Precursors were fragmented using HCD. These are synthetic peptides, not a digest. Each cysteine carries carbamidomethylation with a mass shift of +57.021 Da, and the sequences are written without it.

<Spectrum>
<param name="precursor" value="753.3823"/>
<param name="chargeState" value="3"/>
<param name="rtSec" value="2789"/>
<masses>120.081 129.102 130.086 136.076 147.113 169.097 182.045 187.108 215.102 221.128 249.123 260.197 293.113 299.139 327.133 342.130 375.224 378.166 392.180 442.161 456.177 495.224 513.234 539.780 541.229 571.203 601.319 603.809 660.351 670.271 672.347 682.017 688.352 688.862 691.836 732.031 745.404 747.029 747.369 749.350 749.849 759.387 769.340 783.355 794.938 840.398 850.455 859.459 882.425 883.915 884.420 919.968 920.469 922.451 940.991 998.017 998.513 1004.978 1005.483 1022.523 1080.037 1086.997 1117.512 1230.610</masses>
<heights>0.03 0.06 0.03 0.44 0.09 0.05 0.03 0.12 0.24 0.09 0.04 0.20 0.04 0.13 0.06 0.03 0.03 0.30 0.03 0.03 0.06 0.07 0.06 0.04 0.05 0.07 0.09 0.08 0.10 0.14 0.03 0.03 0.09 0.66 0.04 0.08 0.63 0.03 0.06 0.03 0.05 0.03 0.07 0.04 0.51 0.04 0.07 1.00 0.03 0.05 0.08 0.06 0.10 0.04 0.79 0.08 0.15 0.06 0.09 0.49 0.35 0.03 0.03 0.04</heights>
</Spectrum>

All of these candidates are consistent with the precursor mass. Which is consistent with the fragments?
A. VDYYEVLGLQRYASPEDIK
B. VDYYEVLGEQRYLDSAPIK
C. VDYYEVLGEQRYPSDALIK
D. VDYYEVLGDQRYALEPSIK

The peptide is VDYYEVLGLQRYASPEDIK (A).

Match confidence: confident
Peak annotations:
129.102,y1-H2O
130.086,y1-NH3
136.076,Imm-Y
147.113,y1
187.108,a2
215.102,b2
260.197,y2
293.113,int(YE)
299.139,int(YY-CO)
327.133,int(YY)
342.130,int(PED)
375.224,y3
378.166,b3
392.180,int(YEV)
442.161,int(DYY)
456.177,int(YYE)
513.234,a4
539.780,y9(2+)
541.229,b4
571.203,int(DYYE)
601.319,y5
603.809,y10(2+)
660.351,y11(2+)
670.271,b5
682.017,y17(3+)
688.352,y6
688.862,y12(2+)
745.404,y13(2+)
759.387,y7
769.340,b6
794.938,y14(2+)
850.455,y15-H2O(2+)
859.459,y15(2+)
882.425,b7
922.451,y8
940.991,y16(2+)
1022.523,y17(2+)
1080.037,y18(2+)